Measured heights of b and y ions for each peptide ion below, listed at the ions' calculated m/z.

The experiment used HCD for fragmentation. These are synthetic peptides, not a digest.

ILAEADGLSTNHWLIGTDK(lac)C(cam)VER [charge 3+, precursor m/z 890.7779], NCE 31
175.119	79	y1
227.175	100	b2
298.213	23	b3
304.162	12	y2
403.230	8	y3
427.255	6	b4
439.705	2	y6^2+
563.261	4	y4
611.807	2	b12^2+
631.824	7	y10^2+
670.341	4	b7
761.388	10	b14^2+
817.930	3	b15^2+
850.415	2	y13^2+
870.457	5	b9
896.965	1	b17^2+
1036.473	9	y8
1087.021	4	y18^2+
1134.552	2	b20^2+
1149.557	8	y9
1187.061	7	y20^2+
1248.607	3	b22^2+
1408.686	2	b13
1448.720	7	y11
1521.770	5	b14
1634.854	1	b15

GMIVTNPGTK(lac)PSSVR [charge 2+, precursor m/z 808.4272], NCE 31
175.119	35	y1
189.069	34	b2
274.187	2	y2
302.153	42	b3
361.219	29	y3
401.222	3	b4
500.775	17	y9^2+
502.269	18	b5
545.304	30	y5
557.796	8	y10^2+
584.805	2	b11^2+
608.320	5	y11^2+
616.312	3	b6
628.321	1	b12^2+
745.420	18	y6
770.387	7	b8
846.468	7	y7
903.489	13	y8
1000.542	100	y9
1114.585	31	y10
1215.633	29	y11
1314.701	10	y12

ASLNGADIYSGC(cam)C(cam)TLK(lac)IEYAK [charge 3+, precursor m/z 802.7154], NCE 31
147.113	100	y1
159.076	13	b2
218.150	25	y2
381.213	43	y3
386.203	24	b4
412.232	10	y6^2+
443.225	48	b5
510.256	53	y4
514.262	14	b6
519.297	4	y8^2+
623.340	34	y5
629.289	20	b7
679.328	2	y10^2+
742.373	14	b8
823.456	34	y6
889.429	10	y14^2+
936.540	16	y7
992.468	4	b10
1037.588	21	y8
1197.618	2	y9

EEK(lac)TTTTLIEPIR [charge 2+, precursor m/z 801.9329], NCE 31
175.119	29	y1
259.092	8	b2
288.203	3	y2
385.256	89	y3
421.261	1	y7^2+
459.209	45	b3
514.298	82	y4
522.308	1	y9^2+
545.287	2	b9^2+
560.256	10	b4
572.832	1	y10^2+
627.382	58	y5
658.335	1	b11^2+
661.304	3	b5
672.890	3	y11^2+
740.466	44	y6
762.352	1	b6
841.514	66	y7
863.399	4	b7
942.562	67	y8
976.483	1	b8
1043.609	100	y9
1144.657	85	y10
1344.773	10	y11
1428.747	1	b12

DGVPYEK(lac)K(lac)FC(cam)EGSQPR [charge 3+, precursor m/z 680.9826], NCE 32
173.056	55	b2
175.119	60	y1
200.619	4	y3^2+
272.172	100	y2
369.177	12	b4
400.230	17	y3
487.262	27	y4
531.261	7	b8^2+
532.240	2	b5
544.284	84	y5
590.774	21	y9^2+
673.326	68	y6
836.885	4	y12^2+
963.457	7	y15^2+
980.425	14	y8
1061.515	6	b8

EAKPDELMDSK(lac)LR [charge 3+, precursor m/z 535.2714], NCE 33
175.119	12	y1
201.087	1	b2
244.663	1	y3^2+
288.179	2	y4^2+
288.203	13	y2
329.182	2	b3
335.656	1	b6^2+
345.693	1	y5^2+
411.213	1	y6^2+
488.319	11	y3
541.262	1	b5
575.351	50	y4
638.316	1	y10^2+
670.304	21	b6
690.378	100	y5
702.364	1	y11^2+
737.882	1	y12^2+
783.388	18	b7
821.419	44	y6
914.429	1	b8
934.503	2	y7
1029.456	1	b9
1063.545	1	y8
1116.488	1	b10
1178.572	1	y9
1275.625	1	y10

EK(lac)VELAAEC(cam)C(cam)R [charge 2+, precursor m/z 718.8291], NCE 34
175.119	28	y1
330.166	100	b2
429.234	36	b3
558.277	11	b4
813.435	2	b7
1107.492	3	y9
1307.608	3	y10

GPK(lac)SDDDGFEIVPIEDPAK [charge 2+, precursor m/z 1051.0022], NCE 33
147.113	9	y1
155.081	6	b2
218.150	5	y2
315.203	64	y3
355.198	54	b3
430.230	13	y4
442.230	7	b4
557.257	6	b5
559.272	11	y5
672.284	4	b6
672.356	3	y6
769.409	100	y7
787.310	5	b7
868.477	20	y8
981.562	8	y9
1110.604	9	y10
1120.443	3	b10
1233.527	2	b11
1257.672	3	y11
1314.694	7	y12
1332.595	3	b12
1429.721	3	y13
1544.748	2	y14
1659.775	3	y15
1746.807	6	y16

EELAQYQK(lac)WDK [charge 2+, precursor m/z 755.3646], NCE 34
147.113	57	y1
259.092	100	b2
262.140	27	y2
372.177	29	b3
448.219	44	y3
648.335	61	y4
776.394	23	y5
939.457	97	y6
1067.516	41	y7
1138.553	63	y8
1251.637	23	y9

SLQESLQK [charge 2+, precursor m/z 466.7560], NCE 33
147.113	35	y1
201.123	14	b2
275.171	100	y2
302.669	1	y5^2+
329.182	6	b3
458.225	6	b4
545.257	16	b5
604.330	86	y5

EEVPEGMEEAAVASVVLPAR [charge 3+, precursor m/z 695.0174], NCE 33
175.119	22	y1
246.156	2	y2
259.092	50	b2
343.209	41	y3
358.161	13	b3
456.287	41	y9^2+
456.293	41	y4
555.361	100	y5
641.278	2	b6
654.430	25	y6
741.462	70	y7
772.318	7	b7
812.499	65	y8
863.446	3	y17^2+
901.361	6	b8
911.567	20	y9
982.604	14	y10
1030.403	9	b9
1053.641	7	y11
1101.440	10	b10
1172.478	19	b11
1182.684	4	y12
1271.546	5	b12
1311.727	4	y13
1499.789	2	y15

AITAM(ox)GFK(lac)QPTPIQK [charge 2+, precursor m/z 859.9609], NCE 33
147.113	28	y1
185.128	28	b2
275.171	39	y2
286.176	26	b3
357.213	23	b4
485.308	100	y4
683.409	89	y6
908.455	16	b8
1011.583	30	y8
1158.652	11	y9
1215.673	49	y10
1362.709	16	y11